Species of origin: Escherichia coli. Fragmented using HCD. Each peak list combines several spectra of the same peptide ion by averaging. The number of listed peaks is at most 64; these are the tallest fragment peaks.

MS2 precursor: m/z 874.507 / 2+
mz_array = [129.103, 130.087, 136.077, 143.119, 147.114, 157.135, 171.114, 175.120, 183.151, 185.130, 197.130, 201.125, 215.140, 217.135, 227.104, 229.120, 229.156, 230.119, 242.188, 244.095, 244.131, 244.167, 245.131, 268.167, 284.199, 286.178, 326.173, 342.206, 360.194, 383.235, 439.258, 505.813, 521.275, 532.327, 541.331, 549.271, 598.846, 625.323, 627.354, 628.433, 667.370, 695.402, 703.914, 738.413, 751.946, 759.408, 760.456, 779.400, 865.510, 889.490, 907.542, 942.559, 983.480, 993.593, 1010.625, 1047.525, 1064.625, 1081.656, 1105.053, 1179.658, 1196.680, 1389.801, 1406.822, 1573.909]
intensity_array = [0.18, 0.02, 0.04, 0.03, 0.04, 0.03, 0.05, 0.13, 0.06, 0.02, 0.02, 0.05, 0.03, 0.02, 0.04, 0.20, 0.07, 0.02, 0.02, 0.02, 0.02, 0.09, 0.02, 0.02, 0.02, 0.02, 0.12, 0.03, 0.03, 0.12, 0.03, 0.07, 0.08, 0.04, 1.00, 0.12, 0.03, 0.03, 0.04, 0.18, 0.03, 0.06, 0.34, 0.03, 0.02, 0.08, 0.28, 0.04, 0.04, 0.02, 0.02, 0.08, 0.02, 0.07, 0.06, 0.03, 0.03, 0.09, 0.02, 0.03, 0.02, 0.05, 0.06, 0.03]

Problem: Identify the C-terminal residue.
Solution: R, that is, arginine.

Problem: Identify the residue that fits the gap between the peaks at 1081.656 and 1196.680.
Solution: Difference 115.024, in line with aspartate (D) (residue mass 115.027).

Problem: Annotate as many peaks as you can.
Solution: 175.120 y1 | 628.433 y5 | 1010.625 y9 | 505.813 y9++ | 1081.656 y10 | 541.331 y10++ | 1196.680 y11 | 598.846 y11++ | 1406.822 y13 | 703.914 y13++ | 760.456 y14++ | 229.120 b2 | 342.206 b3 | 439.258 b4 | 667.370 b6 | 738.413 b7 | 1573.909 b15 | 993.593 y9-NH3 | 1064.625 y10-NH3 | 532.327 y10-H2O++ | 1179.658 y11-NH3 | 1389.801 y13-NH3 | 695.402 y13-NH3++ | 751.946 y14-NH3++ | 201.125 a2 | 865.510 p-H2O++ | 143.119 int GI-CO | 157.135 int AL-CO | 171.114 int GI | 185.130 int AL | 268.167 int PGI | 326.173 int PID | 230.119 b2 isotope

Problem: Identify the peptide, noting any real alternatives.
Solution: VEIPIDAPGIDALLRR
Conf.: 0.99

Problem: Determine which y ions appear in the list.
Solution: y1, y5, y9, y10, y11, y13 and y14.

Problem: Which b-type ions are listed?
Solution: b2, b3, b4, b6, b7 and b15.